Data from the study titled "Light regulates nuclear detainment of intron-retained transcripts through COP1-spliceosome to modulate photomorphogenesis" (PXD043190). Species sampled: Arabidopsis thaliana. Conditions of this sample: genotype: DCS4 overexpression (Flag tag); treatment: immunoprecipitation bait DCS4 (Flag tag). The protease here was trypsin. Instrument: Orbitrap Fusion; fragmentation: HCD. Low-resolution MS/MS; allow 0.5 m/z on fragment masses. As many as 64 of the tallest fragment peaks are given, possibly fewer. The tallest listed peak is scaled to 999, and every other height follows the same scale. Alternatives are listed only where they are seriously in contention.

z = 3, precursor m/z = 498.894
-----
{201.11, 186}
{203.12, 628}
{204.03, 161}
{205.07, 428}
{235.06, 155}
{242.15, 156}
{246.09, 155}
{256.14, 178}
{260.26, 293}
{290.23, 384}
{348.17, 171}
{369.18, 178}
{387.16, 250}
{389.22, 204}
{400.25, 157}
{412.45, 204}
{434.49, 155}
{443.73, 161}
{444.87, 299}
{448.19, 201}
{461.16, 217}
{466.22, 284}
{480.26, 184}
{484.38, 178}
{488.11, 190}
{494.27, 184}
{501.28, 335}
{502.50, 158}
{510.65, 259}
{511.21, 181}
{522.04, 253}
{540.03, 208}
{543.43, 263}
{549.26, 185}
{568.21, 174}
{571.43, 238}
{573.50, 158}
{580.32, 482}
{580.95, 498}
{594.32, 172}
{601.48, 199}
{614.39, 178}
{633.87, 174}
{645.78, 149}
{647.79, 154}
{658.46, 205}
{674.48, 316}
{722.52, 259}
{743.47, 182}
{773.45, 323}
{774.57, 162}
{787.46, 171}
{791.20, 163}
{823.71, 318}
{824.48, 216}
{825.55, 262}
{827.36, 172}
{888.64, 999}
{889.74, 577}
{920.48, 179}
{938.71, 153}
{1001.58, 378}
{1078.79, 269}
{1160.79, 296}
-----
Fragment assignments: 260.26 [y2 +LK] | 511.21 [y4 +NH] | 658.46 [y5 +M(ox)] | 773.45 [y6 +D] | 888.64 [y7 +D] | 444.87 [y7++] | 1001.58 [y8 +L] | 501.28 [y8++] | 580.32 [y10++ +GT] | 645.78 [y11++ +M] | 674.48 [y12++ +G] | 205.07 [b2 +FG] | 494.27 [b5 +MGT] | 722.52 [b7 +LD] | 774.57 [y6 M+1] | 889.74 [y7 M+1]
Call: FGMGTLDDM(ox)NHLK
Confidence: 99%
Other candidates: none
Modifications: oxidation on M9
Elemental formula: C63H99N17O21S2
Share of listed intensity explained: 35%
Bonds covered: 9 of 12
Order not fixed by the main ion series: G4-T5, N10-H11, L12-K13